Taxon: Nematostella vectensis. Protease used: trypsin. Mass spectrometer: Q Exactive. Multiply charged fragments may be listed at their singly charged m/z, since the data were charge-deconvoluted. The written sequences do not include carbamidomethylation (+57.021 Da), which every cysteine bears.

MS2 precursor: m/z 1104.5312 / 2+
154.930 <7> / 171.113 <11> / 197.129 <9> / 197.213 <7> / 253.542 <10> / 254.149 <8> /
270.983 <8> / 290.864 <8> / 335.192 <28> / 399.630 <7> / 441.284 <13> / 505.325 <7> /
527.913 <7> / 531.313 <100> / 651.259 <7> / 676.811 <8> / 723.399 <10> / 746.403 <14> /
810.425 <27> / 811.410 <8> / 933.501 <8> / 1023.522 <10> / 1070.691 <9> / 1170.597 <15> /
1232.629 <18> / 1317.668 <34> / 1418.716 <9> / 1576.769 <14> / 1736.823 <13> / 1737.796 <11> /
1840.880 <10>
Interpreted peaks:
335.192	y3 +TSK
723.399	y7
810.425	y8 +S
1023.522	y10 +NV
1170.597	y11 +F
1317.668	y12 +F
1418.716	y13 +T
1576.769	y15 +GT
1736.823	y16 +C
171.113	b2 +AV
531.313	y5-H2O
Best candidate: AVATECGTTFFNVSSSTLTSK (very strong, 99%)
PTMs: only the fixed ones
Monoisotopic mass: 2207.0416 Da
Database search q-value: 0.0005